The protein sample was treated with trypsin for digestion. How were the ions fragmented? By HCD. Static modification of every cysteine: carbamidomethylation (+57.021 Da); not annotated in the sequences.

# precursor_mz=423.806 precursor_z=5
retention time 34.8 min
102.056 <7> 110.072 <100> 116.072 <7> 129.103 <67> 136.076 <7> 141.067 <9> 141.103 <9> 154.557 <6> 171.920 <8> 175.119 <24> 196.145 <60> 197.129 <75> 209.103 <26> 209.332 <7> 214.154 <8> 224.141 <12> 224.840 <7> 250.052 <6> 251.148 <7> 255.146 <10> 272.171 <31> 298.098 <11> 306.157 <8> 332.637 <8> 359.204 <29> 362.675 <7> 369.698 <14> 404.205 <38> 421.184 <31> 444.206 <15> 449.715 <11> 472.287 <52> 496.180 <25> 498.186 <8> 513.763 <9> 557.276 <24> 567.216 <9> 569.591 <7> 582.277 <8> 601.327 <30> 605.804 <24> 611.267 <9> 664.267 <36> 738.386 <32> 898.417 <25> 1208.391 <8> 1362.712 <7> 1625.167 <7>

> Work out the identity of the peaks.
* 175.119 = y1 +R
* 272.171 = y2 +P
* 359.204 = y3 +S
* 472.287 = y4 +L
* 601.327 = y5 +E
* 738.386 = y6 +H
* 369.698 = y6(2+)
* 898.417 = y7 +C
* 449.715 = y7(2+)
* 513.763 = y8(2+) +K
* 557.276 = y9(2+) +S
* 605.804 = y10(2+) +P
* 404.205 = y10(3+)
* 255.146 = y2-NH3
* 224.141 = b2-H2O
* 444.206 = b8-H2O(2+)
* 214.154 = a2
* 209.103 = internal-AH
* 298.098 = internal-CH
* 306.157 = internal-PAH
* 421.184 = internal-PAHD
* 496.180 = internal-HDQD
* 664.267 = internal-PAHDQD
* 102.056 = immonium E
* 110.072 = immonium H

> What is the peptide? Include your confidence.
1. QLPAHDQDPSKCHELSPR, 99%